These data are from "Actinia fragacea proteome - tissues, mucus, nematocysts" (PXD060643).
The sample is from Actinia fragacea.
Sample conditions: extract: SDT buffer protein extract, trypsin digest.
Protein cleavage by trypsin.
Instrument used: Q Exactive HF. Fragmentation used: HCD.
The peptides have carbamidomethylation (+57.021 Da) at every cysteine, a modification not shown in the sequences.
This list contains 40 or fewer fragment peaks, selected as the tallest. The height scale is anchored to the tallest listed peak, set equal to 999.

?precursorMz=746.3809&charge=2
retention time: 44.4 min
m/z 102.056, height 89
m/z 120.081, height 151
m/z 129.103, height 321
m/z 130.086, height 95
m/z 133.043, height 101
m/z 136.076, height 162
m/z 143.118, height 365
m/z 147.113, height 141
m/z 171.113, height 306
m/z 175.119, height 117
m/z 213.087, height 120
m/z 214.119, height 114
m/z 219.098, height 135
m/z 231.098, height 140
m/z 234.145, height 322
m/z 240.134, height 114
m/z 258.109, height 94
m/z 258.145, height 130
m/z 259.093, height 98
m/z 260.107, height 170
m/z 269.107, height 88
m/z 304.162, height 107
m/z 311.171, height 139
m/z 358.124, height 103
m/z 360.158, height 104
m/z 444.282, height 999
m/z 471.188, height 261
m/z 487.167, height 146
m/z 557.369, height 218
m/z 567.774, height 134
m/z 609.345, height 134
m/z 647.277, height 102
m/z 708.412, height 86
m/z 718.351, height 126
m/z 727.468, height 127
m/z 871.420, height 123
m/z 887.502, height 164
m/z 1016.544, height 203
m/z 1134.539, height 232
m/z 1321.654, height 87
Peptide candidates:
* AVSAM(+15.99)ECGLLPISK (very strong)
PTMs: oxidation on M5 | Calculated mass: 1490.7473 Da | Precursor mass error: -0.0 ppm | Share of listed intensity explained: 56% | Backbone bonds with an ion: 9 of 13 | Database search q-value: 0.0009 | Observed mass: 1490.747 Da
Explained peaks:
444.282	y4
143.118	a2
234.145	y2
129.103	y1-H2O
171.113	b2
557.369	y5
1016.544	y9
887.502	y8
147.113	y1
311.171	b4-H2O
258.145	b3
727.468	y7
240.134	b3-H2O
133.043	imm. C(cam)
130.086	y1-NH3
102.056	imm. E
1321.654	y12